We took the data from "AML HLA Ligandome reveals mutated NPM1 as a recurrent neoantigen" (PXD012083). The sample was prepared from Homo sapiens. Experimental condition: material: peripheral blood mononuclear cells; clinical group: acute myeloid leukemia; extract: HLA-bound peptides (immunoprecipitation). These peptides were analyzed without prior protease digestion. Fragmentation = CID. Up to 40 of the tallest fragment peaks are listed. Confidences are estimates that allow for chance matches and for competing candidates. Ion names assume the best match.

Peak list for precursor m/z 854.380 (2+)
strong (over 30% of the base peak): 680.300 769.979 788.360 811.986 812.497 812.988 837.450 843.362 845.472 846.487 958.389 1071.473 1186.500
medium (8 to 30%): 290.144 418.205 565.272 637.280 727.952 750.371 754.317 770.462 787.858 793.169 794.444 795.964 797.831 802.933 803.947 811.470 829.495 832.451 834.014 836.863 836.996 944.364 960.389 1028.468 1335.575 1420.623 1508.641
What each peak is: 290.144 = y2, 418.205 = y3, 565.272 = y4, 637.280 = b6, 680.300 = y5, 750.371 = b7, 754.317 = y12 2+, 787.858 = b13 2+, 788.360 = b13 2+ M+1, 797.831 = y13 2+, 843.362 = y6, 958.389 = y7, 1028.468 = b9, 1071.473 = y8, 1186.500 = y9, 1420.623 = y11
Match: LSSSFDLDYDFQRD
How sure: 99%
Elemental formula: C75H106N18O28; Monoisotopic mass: 1706.7424 Da; Protein: Heterogeneous nuclear ribonucleoproteins C1/C2 (HNRNPC, P07910); Order not fixed by the main ion series: S4-F5